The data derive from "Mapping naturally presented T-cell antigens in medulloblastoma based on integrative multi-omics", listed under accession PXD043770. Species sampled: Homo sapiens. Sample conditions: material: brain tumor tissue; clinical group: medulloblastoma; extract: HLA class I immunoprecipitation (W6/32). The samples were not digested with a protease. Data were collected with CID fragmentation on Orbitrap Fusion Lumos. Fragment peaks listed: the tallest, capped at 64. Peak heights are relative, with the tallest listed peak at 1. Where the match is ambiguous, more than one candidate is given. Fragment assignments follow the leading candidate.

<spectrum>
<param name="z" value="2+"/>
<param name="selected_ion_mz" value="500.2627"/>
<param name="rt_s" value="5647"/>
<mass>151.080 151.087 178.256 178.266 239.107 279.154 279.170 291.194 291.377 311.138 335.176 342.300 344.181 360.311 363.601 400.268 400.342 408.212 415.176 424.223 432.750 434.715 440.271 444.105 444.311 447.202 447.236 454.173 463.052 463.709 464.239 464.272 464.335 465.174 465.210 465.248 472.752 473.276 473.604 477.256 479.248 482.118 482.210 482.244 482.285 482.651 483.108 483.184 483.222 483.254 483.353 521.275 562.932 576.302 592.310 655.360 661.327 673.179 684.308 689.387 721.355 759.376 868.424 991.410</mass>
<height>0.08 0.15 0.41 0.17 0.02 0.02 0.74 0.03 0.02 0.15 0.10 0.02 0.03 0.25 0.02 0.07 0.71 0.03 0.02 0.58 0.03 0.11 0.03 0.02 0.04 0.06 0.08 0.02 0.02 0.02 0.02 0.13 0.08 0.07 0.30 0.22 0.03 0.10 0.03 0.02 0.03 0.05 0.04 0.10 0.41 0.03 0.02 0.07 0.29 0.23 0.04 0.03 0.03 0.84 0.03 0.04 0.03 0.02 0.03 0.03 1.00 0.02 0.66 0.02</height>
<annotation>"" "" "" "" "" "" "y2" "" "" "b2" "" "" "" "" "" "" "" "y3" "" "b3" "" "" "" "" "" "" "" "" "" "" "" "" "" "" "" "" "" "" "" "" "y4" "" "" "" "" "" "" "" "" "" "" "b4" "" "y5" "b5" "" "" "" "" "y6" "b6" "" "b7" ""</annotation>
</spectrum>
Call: YFLPAEFL 99%
Mods: none | Calculated mass: 998.5113 Da | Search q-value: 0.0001 | Organism: Homo sapiens | Observed mass: 998.511 Da